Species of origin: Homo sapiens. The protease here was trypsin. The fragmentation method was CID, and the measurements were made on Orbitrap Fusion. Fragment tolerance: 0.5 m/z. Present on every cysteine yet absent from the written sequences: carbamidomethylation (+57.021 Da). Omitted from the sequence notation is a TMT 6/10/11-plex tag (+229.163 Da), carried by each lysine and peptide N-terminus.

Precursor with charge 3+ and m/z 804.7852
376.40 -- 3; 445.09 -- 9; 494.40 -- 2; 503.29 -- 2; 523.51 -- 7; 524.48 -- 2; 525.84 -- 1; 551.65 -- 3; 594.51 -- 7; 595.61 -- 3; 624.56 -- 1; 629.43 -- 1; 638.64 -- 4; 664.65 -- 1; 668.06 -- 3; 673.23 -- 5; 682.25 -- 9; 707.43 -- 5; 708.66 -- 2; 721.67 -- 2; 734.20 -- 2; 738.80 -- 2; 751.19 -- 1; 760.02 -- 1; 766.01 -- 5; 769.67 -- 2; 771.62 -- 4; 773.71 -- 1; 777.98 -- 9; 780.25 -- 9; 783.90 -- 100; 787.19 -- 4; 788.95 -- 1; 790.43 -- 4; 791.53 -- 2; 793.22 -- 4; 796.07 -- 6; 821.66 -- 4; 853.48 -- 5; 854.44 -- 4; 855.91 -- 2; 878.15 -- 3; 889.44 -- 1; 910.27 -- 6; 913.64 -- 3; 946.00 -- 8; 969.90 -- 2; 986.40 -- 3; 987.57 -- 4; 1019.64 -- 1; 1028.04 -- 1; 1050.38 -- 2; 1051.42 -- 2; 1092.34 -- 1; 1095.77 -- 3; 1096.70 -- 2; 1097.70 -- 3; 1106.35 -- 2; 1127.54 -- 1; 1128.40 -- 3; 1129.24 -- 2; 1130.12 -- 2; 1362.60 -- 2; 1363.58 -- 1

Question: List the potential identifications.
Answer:
- EGKDVNSSSPVM[Oxidation]LAFK - very high, 99%

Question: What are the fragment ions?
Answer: 376.40 is y1 | 445.09 is b4^2+ | 594.51 is y3 | 595.61 is y3 isotope | 682.25 is b9^2+ | 707.43 is y4 | 780.25 is b11^2+ | 853.48 is b12^2+ | 987.57 is b5

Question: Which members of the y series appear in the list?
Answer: y1, y3 and y4.

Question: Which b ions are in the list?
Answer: b4, b5, b9, b11 and b12.

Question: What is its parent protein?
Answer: Translin-associated protein X (TSNAX, Q99598), residues 25 to 40.

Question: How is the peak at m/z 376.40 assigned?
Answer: m/z 376.40 is assigned as y1, that is, the last residue (K), charge 1+.